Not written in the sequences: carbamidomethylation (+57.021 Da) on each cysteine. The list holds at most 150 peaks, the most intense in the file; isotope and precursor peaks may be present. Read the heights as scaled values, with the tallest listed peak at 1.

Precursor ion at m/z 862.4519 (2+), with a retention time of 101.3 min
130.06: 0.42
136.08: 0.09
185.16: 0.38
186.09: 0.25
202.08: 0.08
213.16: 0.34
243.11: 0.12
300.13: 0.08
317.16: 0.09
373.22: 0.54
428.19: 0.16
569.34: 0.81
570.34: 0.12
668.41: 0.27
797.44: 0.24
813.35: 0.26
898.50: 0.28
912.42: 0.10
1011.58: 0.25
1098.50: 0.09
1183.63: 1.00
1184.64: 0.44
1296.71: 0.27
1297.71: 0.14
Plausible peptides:
1) NANQLGDLTEVPVPTR (firm)
Modifications: none
Calculated mass: 1722.8901 Da
Precursor error: -0.5 ppm
Measured neutral mass: 1722.889 Da
Stretches of unproven order: N1-A2, G6-D7, P12-V13, P14-R16
What each peak is:
| m/z | ion |
|---|---|
| 186.09 | b2 |
| 243.11 | int NQ |
| 300.13 | b3 |
| 373.22 | y3 |
| 428.19 | b4 |
| 569.34 | y5 |
| 570.34 | y5 13C |
| 668.41 | y6 |
| 797.44 | y7 |
| 898.50 | y8 |
| 1011.58 | y9 |
| 1183.63 | y11 |
| 1184.64 | y11 13C |
| 1296.71 | y12 |
| 1297.71 | y12 13C |

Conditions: Sample species: Caenorhabditis elegans. Young adult worms sonicated in PTS buffer; biotinylated proteins enriched on streptavidin agarose; reduced, alkylated, trypsin digested, detergent removed, C18 desalted. Sample details: material: whole animals, neuronal proteins labelled by TurboID; genotype: pkc-1(nj3) loss of function; pan-neuronal TurboID; time: young adult; extract: streptavidin-enriched proteins, total peptides. The sample was digested using trypsin. These are HCD spectra acquired on Q Exactive HF.